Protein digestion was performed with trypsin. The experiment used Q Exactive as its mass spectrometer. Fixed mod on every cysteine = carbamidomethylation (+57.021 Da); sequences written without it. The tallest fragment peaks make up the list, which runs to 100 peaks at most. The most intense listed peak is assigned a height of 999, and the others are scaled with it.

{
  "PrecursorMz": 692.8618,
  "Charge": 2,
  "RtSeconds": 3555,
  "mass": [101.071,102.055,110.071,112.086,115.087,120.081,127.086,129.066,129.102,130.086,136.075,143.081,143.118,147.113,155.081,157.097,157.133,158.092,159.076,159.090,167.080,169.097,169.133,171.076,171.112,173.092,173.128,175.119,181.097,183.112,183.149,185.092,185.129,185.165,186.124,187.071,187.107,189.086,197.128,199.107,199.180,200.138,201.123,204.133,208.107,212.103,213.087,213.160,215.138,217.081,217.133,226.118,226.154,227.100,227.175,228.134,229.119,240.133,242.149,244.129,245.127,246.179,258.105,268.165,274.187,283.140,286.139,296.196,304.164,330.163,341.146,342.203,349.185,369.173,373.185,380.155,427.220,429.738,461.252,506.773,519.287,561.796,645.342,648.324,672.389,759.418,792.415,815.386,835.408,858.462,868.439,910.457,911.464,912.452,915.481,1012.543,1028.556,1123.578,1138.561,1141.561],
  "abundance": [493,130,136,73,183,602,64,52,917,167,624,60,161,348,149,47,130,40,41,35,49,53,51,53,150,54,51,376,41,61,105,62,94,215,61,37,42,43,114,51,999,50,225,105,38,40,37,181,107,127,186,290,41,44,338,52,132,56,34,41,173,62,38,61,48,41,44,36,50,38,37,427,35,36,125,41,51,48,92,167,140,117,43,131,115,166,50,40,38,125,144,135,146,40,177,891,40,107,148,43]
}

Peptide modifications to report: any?
No, none to report.

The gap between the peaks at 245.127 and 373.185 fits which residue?
Observed difference: 128.058. Matching residue: glutamine (Q). Residue mass: 128.059.

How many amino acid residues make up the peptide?
Length: 13 residues.

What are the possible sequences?
FPQPGPLEGISSR
Match probability: 99%

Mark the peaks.
- 1012.543: y(10)
- 120.081: imm. F
- 101.071: imm. Q
- 175.119: y(1)
- 217.133: a(2)
- 915.481: y(9)
- 245.127: b(2)
- 506.773: y(10)²⁺
- 519.287: y(5)
- 648.324: y(6)
- 102.055: imm. E
- 858.462: y(8)
- 373.185: b(3)
- 561.796: y(11)-H2O²⁺
- 1123.578: b(11)
- 112.086: imm. R-NH3
- 268.165: int(GPL)
- 429.738: y(8)²⁺
- 283.140: int(QPG)
- 158.092: y(1)-NH3
- 349.185: y(3)

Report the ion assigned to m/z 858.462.
m/z 858.462 is due to y(8), that is, the last 8 residues (PLEGISSR), charge 1+.

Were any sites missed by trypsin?
Zero.